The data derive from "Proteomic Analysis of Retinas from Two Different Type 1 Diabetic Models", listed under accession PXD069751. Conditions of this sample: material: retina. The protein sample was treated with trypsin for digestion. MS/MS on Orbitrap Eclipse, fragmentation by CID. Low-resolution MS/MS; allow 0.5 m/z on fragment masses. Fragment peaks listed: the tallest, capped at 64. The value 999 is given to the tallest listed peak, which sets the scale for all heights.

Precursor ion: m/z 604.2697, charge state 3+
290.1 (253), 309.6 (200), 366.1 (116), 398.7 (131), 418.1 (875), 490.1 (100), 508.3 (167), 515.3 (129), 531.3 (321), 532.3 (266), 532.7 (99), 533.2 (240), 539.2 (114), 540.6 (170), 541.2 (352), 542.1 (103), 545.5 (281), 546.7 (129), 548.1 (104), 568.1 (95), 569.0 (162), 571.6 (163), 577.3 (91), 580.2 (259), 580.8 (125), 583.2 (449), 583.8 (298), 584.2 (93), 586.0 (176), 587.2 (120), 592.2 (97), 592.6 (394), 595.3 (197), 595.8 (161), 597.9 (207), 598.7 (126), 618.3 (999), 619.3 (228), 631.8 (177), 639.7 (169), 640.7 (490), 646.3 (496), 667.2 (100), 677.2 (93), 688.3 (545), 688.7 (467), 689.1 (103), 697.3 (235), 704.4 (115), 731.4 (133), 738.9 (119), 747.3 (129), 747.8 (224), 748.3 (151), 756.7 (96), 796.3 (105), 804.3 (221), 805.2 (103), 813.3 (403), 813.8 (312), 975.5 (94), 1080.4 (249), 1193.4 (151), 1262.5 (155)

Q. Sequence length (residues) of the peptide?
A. The peptide is 16 residues long.

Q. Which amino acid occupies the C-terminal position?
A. Arginine [R].

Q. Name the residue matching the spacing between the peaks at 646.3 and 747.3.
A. With a residue mass of 101.0, threonine (T) matches the gap of 101.0.

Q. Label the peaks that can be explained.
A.
m/z 290.1: y2
m/z 309.6: y5 2+
m/z 418.1: y3
m/z 531.3: y4
m/z 532.7: y9 2+
m/z 540.6: b10 2+
m/z 583.2: y10 2+
m/z 618.3: y5
m/z 619.3: y5 iso1
m/z 639.7: y11 2+
m/z 640.7: b12 2+
m/z 646.3: b6
m/z 688.3: b13-H2O 2+
m/z 697.3: b13 2+
m/z 704.4: y12 2+
m/z 731.4: y6
m/z 747.3: b7
m/z 747.8: y13 2+
m/z 813.3: y14 2+
m/z 1080.4: b10
m/z 1193.4: b11
m/z 1262.5: b12-H2O

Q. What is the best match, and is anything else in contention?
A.
1. GQMSEITDDCLSLQDR	0.99

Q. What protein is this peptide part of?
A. Gamma-crystallin B (Crygb, P04344), residues 101 to 116.

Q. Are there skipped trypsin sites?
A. No site was missed.

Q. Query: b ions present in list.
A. b6, b7, b10, b11, b12 and b13.